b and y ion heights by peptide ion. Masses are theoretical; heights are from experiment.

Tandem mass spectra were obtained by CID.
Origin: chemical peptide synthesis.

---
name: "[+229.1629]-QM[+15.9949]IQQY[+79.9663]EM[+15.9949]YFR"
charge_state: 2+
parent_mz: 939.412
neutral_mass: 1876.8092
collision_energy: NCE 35
mz_array: [322.1874, 358.2288, 485.2507, 505.2642, 618.3483, 630.7414, 632.2861, 687.2834, 746.4068, 760.8011, 761.3287, 874.4654, 1004.3583, 1117.4951, 1132.4169, 1246.5376, 1260.4755, 1373.5596, 1393.5730, 1520.5950, 1556.6364, 1703.7048]
intensity_array: [160, 689, 240, 619, 729, 50, 569, 40, 639, 20, 220, 999, 330, 270, 130, 569, 50, 509, 290, 270, 140, 270]
assignment: ["y2", "b1", "y3", "b2", "b3", "y8++", "y4", "y9++", "b4", "y10++", "y5", "b5", "y6", "b6", "y7", "b7", "y8", "y9", "b8", "y10", "b9", "b10"]

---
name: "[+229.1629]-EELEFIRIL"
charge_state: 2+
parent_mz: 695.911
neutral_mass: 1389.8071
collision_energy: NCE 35
mz_array: [245.1860, 331.2234, 359.2128, 401.2871, 452.2867, 488.2554, 514.3712, 573.8215, 601.3395, 630.3635, 661.4396, 730.3821, 790.4822, 877.4504, 903.5662, 990.5345, 1032.6088]
intensity_array: [20, 40, 100, 60, 20, 230, 50, 999, 130, 260, 310, 420, 80, 330, 220, 130, 140]
assignment: ["y2", "y5++", "b1", "y3", "y7++", "b2", "y4", "b7++", "b3", "b8++", "y5", "b4", "y6", "b5", "y7", "b6", "y8"]

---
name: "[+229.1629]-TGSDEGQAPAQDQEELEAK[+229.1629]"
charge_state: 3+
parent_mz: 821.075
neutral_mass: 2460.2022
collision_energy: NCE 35
mz_array: [331.2179, 345.2234, 376.2757, 388.2393, 447.3128, 474.2660, 475.2714, 538.2953, 576.3555, 590.2983, 595.8087, 659.8380, 689.4395, 695.3566, 719.3409, 743.8830, 776.3624, 779.4016, 843.4308, 871.9415, 904.4210, 936.4628, 947.5247, 975.4581, 993.9763, 1066.0031, 1072.5109, 1075.5833, 1143.5480, 1190.6102, 1271.6066, 1318.6688, 1386.6334, 1486.7587, 1514.6920, 1643.7346, 1772.7772]
intensity_array: [10, 30, 490, 20, 509, 20, 30, 10, 340, 80, 20, 100, 240, 20, 100, 509, 210, 300, 40, 70, 300, 30, 60, 999, 20, 50, 40, 20, 130, 40, 80, 10, 30, 90, 30, 10, 10]
assignment: ["b1", "y4++", "y1", "b2", "y2", "y6++", "b3", "y7++", "y3", "b4", "y8++", "y9++", "y4", "y10++", "b5", "y11++", "b6", "y12++", "y13++", "y14++", "b7", "y15++", "y6", "b8", "y16++", "y18++", "b9", "y7", "b10", "y8", "b11", "y9", "b12", "y11", "b13", "b14", "b15"]